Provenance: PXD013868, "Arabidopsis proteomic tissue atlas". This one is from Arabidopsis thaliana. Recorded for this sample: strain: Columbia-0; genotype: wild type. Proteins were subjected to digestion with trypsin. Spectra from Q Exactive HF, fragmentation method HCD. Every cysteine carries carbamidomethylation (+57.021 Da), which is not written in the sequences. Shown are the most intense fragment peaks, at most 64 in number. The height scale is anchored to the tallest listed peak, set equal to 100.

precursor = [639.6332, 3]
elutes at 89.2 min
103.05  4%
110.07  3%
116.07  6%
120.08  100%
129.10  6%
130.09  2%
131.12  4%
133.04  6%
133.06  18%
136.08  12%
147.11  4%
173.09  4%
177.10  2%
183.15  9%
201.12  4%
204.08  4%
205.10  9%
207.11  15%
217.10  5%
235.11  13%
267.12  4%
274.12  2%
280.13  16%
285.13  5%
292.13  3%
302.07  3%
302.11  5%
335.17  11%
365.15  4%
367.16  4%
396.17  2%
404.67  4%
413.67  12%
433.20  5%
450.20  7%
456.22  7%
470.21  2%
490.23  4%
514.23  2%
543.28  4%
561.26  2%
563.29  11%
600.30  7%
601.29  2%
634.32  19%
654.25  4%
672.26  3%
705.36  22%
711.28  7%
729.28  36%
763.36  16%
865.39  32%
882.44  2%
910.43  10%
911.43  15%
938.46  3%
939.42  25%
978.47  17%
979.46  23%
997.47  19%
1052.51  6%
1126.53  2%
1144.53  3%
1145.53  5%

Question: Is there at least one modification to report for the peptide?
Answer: No, nothing to report.

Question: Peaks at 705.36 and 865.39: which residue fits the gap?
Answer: The two peaks differ by 160.03; this matches cysteine (C) with carbamidomethylation, residue mass 160.03.

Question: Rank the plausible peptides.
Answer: HFEEEGPILCAALDGMK
Assignment confidence: near certain, 99%

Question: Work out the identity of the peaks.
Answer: 110.07 = imm(H) | 120.08 = imm(F) | 129.10 = y1-H2O | 130.09 = y1-NH3 | 133.04 = imm(C(cam)) | 147.11 = y1 | 274.12 = internal LC | 285.13 = b2 | 335.17 = y3 | 365.15 = b6++ | 396.17 = b3-H2O | 404.67 = b7-H2O++ | 413.67 = b7++ | 433.20 = y8++ | 450.20 = y4 | 470.21 = b8++ | 563.29 = y5 | 634.32 = y6 | 654.25 = b5-H2O | 672.26 = b5 | 705.36 = y7 | 711.28 = b6-H2O | 729.28 = b6 | 865.39 = y8 | 911.43 = a8 | 939.42 = b8 | 978.47 = y9 | 1052.51 = b9

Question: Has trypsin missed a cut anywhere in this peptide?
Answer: None.

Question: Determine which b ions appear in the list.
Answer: b2, b5, b6, b7, b8 and b9.